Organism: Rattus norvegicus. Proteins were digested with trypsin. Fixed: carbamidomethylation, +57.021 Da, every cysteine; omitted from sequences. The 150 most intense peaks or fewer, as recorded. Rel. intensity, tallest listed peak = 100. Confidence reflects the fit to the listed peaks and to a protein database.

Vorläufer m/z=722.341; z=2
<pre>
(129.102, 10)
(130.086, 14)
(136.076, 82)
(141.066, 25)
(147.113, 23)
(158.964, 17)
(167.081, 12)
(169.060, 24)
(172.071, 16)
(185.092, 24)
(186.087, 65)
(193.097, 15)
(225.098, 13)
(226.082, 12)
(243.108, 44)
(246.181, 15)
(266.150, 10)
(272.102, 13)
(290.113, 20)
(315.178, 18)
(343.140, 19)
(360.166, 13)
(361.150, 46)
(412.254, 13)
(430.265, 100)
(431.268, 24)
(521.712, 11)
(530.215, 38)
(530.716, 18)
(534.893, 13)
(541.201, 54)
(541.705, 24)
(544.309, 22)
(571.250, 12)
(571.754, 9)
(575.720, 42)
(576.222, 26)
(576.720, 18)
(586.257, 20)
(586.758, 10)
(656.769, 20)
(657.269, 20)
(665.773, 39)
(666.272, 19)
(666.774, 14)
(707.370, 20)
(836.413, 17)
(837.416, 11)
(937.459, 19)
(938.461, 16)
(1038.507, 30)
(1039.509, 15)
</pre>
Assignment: ANGYTTEYNPSVK - very high, 99%
Mods: none | Elemental formula: C63H94N16O23 | Observed mass: 1442.667 Da
Peak identities: y1-H2O 129.102, y1-NH3 130.086, immonium Y 136.076, y1 147.113, PS-H2O internal 167.081, b2-NH3 169.060, NG internal 172.071, PS internal 185.092, b2 186.087, b3-H2O 225.098, b3-NH3 226.082, b3 243.108, y2 246.181, y4-H2O 412.254, y4 430.265, y4 iso1 431.268, y5 544.309, y6 707.370, y7 836.413, y7 iso1 837.416, y8 937.459, y8 iso1 938.461, y9 1038.507, y9 iso1 1039.509